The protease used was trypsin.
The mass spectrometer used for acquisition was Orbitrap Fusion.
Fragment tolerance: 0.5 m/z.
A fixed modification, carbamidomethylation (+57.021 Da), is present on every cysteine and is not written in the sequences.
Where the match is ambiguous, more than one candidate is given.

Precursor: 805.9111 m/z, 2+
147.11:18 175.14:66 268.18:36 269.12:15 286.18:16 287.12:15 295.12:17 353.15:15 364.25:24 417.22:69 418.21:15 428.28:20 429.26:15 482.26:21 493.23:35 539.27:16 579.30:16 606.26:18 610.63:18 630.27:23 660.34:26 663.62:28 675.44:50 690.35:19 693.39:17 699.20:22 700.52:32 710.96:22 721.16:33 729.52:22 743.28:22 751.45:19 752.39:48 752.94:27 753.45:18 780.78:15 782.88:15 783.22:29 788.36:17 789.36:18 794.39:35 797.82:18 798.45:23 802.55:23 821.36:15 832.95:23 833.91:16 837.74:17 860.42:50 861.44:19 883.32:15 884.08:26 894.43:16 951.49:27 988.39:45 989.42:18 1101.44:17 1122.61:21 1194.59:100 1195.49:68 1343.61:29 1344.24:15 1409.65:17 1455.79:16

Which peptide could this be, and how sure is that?
[-17.0265]-QRIELQAEQDIER (almost certain)

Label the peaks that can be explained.
175.14 (y1), 268.18 (b2), 286.18 (y2-H2O), 353.15 (a3), 364.25 (b3-NH3), 417.22 (y3), 418.21 (y3 isotope), 482.26 (a4), 493.23 (b4-NH3), 606.26 (b5-NH3), 660.34 (y5), 751.45 (b6), 789.36 (y6), 860.42 (y7), 861.44 (y7 isotope), 951.49 (b8), 988.39 (y8), 989.42 (y8 isotope), 1101.44 (y9), 1194.59 (b10), 1195.49 (b10 isotope), 1343.61 (y11)

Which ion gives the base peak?
m/z 1194.59 represents b10, namely the first 10 residues (QRIELQAEQD), charge 1+.

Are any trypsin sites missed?
Cleavage did not occur after R2; the total is 1.

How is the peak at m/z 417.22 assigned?
The peak at m/z 417.22 comes from y3, that is, the last 3 residues (IER), charge 1+.